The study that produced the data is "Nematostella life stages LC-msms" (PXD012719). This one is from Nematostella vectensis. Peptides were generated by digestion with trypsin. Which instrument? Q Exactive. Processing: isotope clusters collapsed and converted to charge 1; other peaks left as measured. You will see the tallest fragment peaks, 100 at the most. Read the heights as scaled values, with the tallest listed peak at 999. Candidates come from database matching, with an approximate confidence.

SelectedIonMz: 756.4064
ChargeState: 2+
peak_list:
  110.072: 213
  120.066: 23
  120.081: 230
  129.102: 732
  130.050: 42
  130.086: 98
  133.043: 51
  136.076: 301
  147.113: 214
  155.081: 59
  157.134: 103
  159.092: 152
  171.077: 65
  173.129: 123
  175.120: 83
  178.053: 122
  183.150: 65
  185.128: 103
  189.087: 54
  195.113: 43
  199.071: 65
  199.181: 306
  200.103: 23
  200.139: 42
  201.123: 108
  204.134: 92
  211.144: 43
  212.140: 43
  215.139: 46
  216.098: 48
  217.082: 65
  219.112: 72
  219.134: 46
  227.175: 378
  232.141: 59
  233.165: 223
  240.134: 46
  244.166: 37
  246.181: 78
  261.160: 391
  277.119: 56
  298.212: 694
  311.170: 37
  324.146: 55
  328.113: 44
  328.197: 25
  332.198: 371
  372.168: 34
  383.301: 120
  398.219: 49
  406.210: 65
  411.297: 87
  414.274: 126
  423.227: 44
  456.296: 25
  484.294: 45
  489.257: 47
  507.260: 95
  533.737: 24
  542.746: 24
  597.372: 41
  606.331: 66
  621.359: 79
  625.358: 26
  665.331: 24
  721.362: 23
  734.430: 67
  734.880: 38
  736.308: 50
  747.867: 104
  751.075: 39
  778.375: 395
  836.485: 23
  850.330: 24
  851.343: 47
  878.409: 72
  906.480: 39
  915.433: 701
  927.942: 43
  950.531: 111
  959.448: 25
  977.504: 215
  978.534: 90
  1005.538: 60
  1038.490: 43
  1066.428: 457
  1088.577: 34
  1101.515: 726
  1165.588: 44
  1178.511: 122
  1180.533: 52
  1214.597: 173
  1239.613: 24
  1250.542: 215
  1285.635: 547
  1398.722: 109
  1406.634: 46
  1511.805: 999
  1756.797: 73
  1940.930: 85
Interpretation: LIAIWHGDVTC[Carbamidomethyl]VK
Estimated probability: 0.99
Precursor error: +1.1 ppm | Bond coverage: 12 of 12 | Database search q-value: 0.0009 | From protein: Myotrophin (NEMVEDRAFT_v1g236771, A7RZ60) | Location: 82-94 | Taxon: Nematostella vectensis | Measured neutral mass: 1510.798 Da | Cleavage: one end was not made by the enzyme | Order taken from the database: none
Peak assignments:
110.07 imm. H
129.10 y(1)-H2O
130.09 y(1)-NH3
133.04 imm. C(cam)
147.11 y(1)
157.13 int IA-CO
159.09 imm. W
173.13 int VT-CO
185.13 int IA
199.18 a(2)
201.12 int VT
227.18 b(2)
246.18 y(2)
298.21 b(3)
324.15 int WH
383.30 a(4)
406.21 y(3)
411.30 b(4)
484.29 int IAIW
507.26 y(4)
542.75 y(9)-NH3++
597.37 b(5)
606.33 y(5)
721.36 y(6)
734.43 b(6)
778.38 y(7)
906.48 b(8)
915.43 y(8)
1088.58 b(10)-H2O
1101.52 y(9)
1214.60 y(10)
1285.64 y(11)
1398.72 y(12)
1511.81 p